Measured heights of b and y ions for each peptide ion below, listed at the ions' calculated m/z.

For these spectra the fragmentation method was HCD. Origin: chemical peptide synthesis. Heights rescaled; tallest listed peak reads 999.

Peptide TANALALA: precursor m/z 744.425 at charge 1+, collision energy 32
(173.092,140) b2,
(203.139,80) y2,
(287.135,599) b3,
(358.172,999) b4,
(471.256,400) b5,
(542.293,440) b6,
(655.377,80) b7

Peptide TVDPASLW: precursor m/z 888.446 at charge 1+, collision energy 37
(201.123,779) b2,
(205.097,731) y1,
(316.150,999) b3,
(318.181,292) y2,
(405.213,24) y3,
(413.203,195) b4,
(484.240,219) b5,
(571.272,146) b6,
(573.303,219) y5,
(684.356,49) b7

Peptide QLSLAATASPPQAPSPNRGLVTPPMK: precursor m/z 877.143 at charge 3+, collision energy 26
(147.113,46) y1,
(242.150,221) b2,
(329.182,116) b3,
(375.206,46) y3,
(442.266,46) b4,
(472.259,476) y4,
(513.303,70) b5,
(573.307,81) y5,
(697.385,35) y13^2,
(845.459,151) y16^2,
(893.985,999) y17^2,
(894.474,871) b18^2,
(937.501,581) y18^2,
(973.020,372) y19^2,
(1023.544,569) y20^2,
(1059.062,651) y21^2,
(1094.581,407) y22^2,
(1151.123,70) y23^2,
(1194.639,279) y24^2,
(1251.181,23) y25^2,
(1393.762,70) y13,
(1592.858,35) y15,
(1689.911,35) y16

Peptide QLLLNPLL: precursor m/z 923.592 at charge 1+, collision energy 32
(242.150,519) b2,
(342.239,699) y3,
(355.234,999) b3,
(456.282,280) y4,
(468.318,220) b4,
(582.361,170) b5

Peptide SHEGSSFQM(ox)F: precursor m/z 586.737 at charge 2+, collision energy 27
(166.086,220) y1,
(225.098,280) b2,
(313.122,759) y2,
(354.141,150) b3,
(366.651,110) b7^2,
(411.162,50) b4,
(430.680,400) b8^2,
(441.180,90) y3,
(498.194,110) b5,
(504.198,619) b9^2,
(585.226,180) b6,
(588.249,20) y4,
(732.295,360) b7,
(860.353,999) b8,
(948.377,20) y8,
(1007.389,200) b9

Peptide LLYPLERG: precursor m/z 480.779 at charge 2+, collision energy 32
(227.175,290) b2,
(232.140,40) y2,
(286.164,280) y5^2,
(361.183,40) y3,
(367.695,70) y6^2,
(474.267,120) y4,
(571.320,999) y5,
(734.383,619) y6,
(847.467,90) y7

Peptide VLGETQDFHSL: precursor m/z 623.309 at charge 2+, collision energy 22
(213.160,430) b2,
(219.134,25) y2,
(270.181,63) b3,
(356.193,51) y3,
(399.224,89) b4,
(424.201,25) y7^2,
(500.271,13) b5,
(503.261,51) y4,
(514.246,13) b9^2,
(517.233,63) y9^2,
(557.762,51) b10^2,
(573.775,240) y10^2,
(618.288,76) y5,
(628.330,25) b6,
(743.357,25) b7,
(746.347,76) y6,
(847.394,253) y7,
(976.437,63) y8,
(1033.458,999) y9,
(1146.543,63) y10

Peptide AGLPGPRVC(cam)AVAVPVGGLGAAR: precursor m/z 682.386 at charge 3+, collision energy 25
(175.119,10) y1,
(242.150,20) b3,
(374.215,30) y4,
(399.235,519) y9^2,
(448.769,60) y10^2,
(454.742,130) b9^2,
(490.261,60) b10^2,
(539.795,190) b11^2,
(544.320,30) y6,
(575.313,320) b12^2,
(601.342,170) y7,
(624.848,60) b13^2,
(673.374,10) b14^2,
(700.410,60) y8,
(797.463,999) y9,
(896.531,50) y10,
(902.504,100) y19^2,
(908.477,40) b9,
(967.568,50) y11,
(979.514,50) b10,
(1078.583,40) b11,
(1149.620,170) b12,
(1248.688,250) b13

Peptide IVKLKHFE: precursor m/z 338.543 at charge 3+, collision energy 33
(148.060,230) y1,
(213.160,20) b2,
(295.129,370) y2,
(341.255,80) b3,
(401.235,260) y6^2,
(432.188,999) y3,
(450.769,80) y7^2,
(560.283,250) y4,
(673.367,460) y5,
(801.462,190) y6

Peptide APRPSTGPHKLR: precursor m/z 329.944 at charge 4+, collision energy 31
(175.119,110) y1,
(277.182,80) y4^2,
(288.203,130) y2,
(325.708,110) y5^2,
(331.526,30) y9^3,
(354.219,80) y6^2,
(383.560,110) y10^3,
(404.743,50) y7^2,
(415.911,999) y11^3,
(416.298,300) y3,
(448.259,60) y8^2,
(496.785,100) y9^2,
(553.357,170) y4,
(650.410,40) y5,
(707.431,30) y6,
(808.479,10) y7,
(895.511,20) y8